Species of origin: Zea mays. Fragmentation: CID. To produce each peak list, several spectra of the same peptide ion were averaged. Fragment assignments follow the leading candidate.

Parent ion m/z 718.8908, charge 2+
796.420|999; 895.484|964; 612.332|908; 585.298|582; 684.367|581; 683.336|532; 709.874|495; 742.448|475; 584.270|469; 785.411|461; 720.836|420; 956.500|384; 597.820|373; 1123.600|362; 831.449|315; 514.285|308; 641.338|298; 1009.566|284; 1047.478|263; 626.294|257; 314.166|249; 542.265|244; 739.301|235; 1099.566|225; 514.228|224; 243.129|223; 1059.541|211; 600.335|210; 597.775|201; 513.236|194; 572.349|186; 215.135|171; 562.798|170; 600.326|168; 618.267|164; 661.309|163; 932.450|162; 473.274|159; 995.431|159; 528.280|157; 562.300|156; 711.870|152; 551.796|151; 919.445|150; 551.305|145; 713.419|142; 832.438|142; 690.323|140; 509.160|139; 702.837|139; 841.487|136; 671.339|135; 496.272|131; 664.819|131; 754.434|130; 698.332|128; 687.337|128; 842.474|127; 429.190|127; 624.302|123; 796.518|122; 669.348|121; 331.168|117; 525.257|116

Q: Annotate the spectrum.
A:
* 513.236 = y5
* 584.270 = y6
* 683.336 = y7
* 796.420 = y8
* 895.484 = y9
* 1123.600 = y11
* 562.300 = y11++
* 597.820 = y12++
* 243.129 = b2
* 314.166 = b3
* 429.190 = b4
* 542.265 = b5
* 641.338 = b6
* 754.434 = b7
* 496.272 = y10-NH3++
* 525.257 = b5-NH3
* 624.302 = b6-NH3
* 215.135 = a2
* 514.285 = a5
* 709.874 = precursor-H2O++
* 562.798 = y11++ iso1

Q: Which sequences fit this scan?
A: ELAN[Deamidated]LVIVAGDHGK, probability 98%

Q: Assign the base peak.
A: The signal at m/z 796.420 is annotated y8: the last 8 residues (IVAGDHGK), charge 1+.

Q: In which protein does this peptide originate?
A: Sucrose synthase 1 (SH-1, P04712), residues 597 to 610.

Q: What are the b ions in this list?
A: b2, b3, b4, b5, b6 and b7.